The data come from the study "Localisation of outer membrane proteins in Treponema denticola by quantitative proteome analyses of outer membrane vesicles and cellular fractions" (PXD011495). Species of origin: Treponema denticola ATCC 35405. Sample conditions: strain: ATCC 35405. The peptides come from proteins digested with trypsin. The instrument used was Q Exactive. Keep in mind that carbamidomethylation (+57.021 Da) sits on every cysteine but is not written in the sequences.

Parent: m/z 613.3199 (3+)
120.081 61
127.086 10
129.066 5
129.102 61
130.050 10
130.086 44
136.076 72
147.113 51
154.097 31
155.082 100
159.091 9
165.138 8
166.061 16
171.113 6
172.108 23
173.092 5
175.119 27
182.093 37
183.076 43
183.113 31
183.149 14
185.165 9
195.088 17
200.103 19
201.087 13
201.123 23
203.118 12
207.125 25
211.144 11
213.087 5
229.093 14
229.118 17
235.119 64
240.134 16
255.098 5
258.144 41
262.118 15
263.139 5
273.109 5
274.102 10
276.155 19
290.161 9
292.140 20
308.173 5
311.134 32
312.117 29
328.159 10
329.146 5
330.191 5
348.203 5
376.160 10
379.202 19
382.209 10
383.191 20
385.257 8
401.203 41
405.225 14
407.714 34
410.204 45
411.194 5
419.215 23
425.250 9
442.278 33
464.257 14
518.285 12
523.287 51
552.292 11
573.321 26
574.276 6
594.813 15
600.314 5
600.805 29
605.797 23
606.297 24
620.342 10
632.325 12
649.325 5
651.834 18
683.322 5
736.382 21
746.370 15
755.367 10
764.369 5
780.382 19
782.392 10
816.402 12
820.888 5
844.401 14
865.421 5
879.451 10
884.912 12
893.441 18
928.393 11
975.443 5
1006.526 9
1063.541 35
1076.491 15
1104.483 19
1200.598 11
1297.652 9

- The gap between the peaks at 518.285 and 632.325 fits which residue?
  The two peaks differ by 114.040; this matches asparagine (N), residue mass 114.043.

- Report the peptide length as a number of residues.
  Residue count: 16.

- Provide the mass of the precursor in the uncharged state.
  Neutral mass = 3 × (m/z − 1.00728) = 1836.938 Da.

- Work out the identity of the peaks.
  147.113 (y1); 276.155 (y2); 419.215 (y3); 518.285 (y4); 632.325 (y5); 746.370 (y6); 893.441 (y7); 1006.526 (y8); 1063.541 (y9); 1200.598 (y10); 600.805 (y10^2); 1297.652 (y11); 649.325 (y11^2); 200.103 (b2); 329.146 (b3); 129.102 (y1-18); 130.086 (y1-17); 258.144 (y2-18); 401.203 (y3-18); 182.093 (b2-18); 183.076 (b2-17); 311.134 (b3-18); 312.117 (b3-17); 410.204 (b4-18); 523.287 (b5-18); 620.342 (b6-18); 379.202 (b7-18^2); 407.714 (b8-18^2); 464.257 (b9-18^2); 594.813 (b11-18^2); 651.834 (b12-18^2); 172.108 (a2); 171.113 (int(GL)); 173.092 (int(AE-28)); 183.149 (int(LP-28)); 195.088 (int(HG)); 201.087 (int(AE)); 201.123 (int(EV-28)); 207.125 (int(PH-28)); 211.144 (int(LP)); 229.093 (int(NN)); 229.118 (int(EV)); 235.119 (int(PH)); 255.098 (int(E(+14.02)E-18)); 262.118 (int(FN)); 273.109 (int(E(+14.02)E)); 292.140 (int(PHG)); 308.173 (int(HGL)); 328.159 (int(NNV)); 348.203 (int(LPH)); 376.160 (int(FNN)); 405.225 (int(LPHG)); 552.292 (int(PHGLF)); 120.081 (immonium F)

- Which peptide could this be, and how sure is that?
  QAEVLPHGLFNNVE(+14.02)EK (confidence 0.90)

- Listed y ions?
  y1, y2, y3, y4, y5, y6, y7, y8, y9, y10 and y11.